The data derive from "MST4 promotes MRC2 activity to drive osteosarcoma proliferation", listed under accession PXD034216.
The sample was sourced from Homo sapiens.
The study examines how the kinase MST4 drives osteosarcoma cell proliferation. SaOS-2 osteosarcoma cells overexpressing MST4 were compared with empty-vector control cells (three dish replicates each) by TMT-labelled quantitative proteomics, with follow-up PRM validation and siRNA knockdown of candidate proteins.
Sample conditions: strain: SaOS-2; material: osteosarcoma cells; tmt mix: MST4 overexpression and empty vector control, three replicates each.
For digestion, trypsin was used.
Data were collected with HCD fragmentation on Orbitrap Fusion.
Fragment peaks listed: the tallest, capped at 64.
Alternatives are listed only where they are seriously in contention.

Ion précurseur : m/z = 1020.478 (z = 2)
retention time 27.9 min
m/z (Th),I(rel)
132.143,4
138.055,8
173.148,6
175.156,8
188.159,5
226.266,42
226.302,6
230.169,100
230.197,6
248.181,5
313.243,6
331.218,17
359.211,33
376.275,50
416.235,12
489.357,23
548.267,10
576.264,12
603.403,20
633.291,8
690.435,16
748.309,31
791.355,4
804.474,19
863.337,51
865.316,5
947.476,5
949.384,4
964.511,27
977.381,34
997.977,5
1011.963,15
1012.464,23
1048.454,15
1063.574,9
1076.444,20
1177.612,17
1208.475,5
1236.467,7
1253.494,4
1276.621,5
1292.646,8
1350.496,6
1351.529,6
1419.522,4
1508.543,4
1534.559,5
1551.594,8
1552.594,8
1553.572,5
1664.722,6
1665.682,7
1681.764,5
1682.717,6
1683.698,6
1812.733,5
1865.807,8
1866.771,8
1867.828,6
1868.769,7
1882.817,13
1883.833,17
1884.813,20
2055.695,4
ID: [+229.1629]-EGC[+57.0215]GDDNVC[+57.0215]NSNLK[+229.1629]
Confidence in the match: very strong
Alternatives: none in contention
Modified residues: a TMT 6/10/11-plex tag on the N-terminus, carbamidomethylation on C3, carbamidomethylation on C9 and a TMT 6/10/11-plex tag on K14
Chemical formula: C75[13C]8H136N22[15N]2O31S2
Share of listed intensity explained: 71%
Backbone bonds with an ion: 13 of 13
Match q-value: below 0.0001
Source protein: Integrin alpha-6 (ITGA6, P23229)
Position in protein: 663-676
Taxon: Homo sapiens
Residues the ladder does not order: none
Interpreted peaks: {"230.169": "cleaved tag", "331.218": "a_1", "359.211": "b_1", "376.275": "y_1", "416.235": "b_2", "489.357": "y_2", "548.267": "a_3", "576.264": "b_3", "603.403": "y_3", "633.291": "b_4", "690.435": "y_4", "748.309": "b_5", "804.474": "y_5", "863.337": "b_6", "947.476": "y_6-NH3", "949.384": "a_7", "964.511": "y_6", "977.381": "b_7", "1011.963": "prec-NH3++", "1012.464": "prec-NH3++ isotope", "1048.454": "a_8", "1063.574": "y_7", "1076.444": "b_8", "1177.612": "y_8", "1236.467": "b_9", "1292.646": "y_9", "1419.522": "b_11-H2O", "1534.559": "b_12-NH3", "1551.594": "b_12", "1552.594": "b_12 isotope", "1664.722": "y_13-NH3", "1681.764": "y_13"}